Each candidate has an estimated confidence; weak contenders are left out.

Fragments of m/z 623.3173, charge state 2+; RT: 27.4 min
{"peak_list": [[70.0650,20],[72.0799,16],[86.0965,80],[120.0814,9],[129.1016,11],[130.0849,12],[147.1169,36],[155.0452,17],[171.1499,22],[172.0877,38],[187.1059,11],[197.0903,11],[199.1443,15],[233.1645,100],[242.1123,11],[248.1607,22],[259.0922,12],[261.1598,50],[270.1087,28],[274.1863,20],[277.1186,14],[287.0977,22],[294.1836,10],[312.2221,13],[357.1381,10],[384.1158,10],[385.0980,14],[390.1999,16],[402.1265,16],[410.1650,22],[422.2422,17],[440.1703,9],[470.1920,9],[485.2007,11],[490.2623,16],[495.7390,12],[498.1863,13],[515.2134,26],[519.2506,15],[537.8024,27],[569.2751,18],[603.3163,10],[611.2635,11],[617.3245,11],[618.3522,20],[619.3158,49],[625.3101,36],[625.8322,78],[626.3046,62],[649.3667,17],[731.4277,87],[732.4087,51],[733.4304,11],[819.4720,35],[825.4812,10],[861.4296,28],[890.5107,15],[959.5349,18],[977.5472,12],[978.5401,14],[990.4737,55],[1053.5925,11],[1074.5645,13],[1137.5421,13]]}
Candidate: GNDDIIEQITK (0.99)
Modified residues: none
Chemical formula: C52H88N14O21
Matched intensity: 25%
Bonds covered: 6 of 10
Order taken from the database: G1-N2, E7-I9, T10-K11
Fragment matches: [(86.0965, "immonium L/I"), (129.1016, "y1-H2O"), (130.0849, "y1-NH3"), (155.0452, "b2-NH3"), (248.1607, "y2"), (287.0977, "b3"), (384.1158, "b4-H2O"), (385.0980, "b4-NH3"), (402.1265, "b4"), (498.1863, "b5-NH3"), (515.2134, "b5"), (611.2635, "b6-NH3"), (618.3522, "y5"), (731.4277, "y6"), (959.5349, "y8"), (1074.5645, "y9")]

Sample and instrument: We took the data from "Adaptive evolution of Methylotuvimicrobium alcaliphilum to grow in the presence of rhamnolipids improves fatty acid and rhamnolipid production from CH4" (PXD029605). Organism(s): Methylotuvimicrobium alcaliphilum 20Z. Sample details: material: cells; medium: Pi medium with methane. The proteins were cleaved with trypsin. Recorded on 6550 iFunnel Q-TOF LC/MS.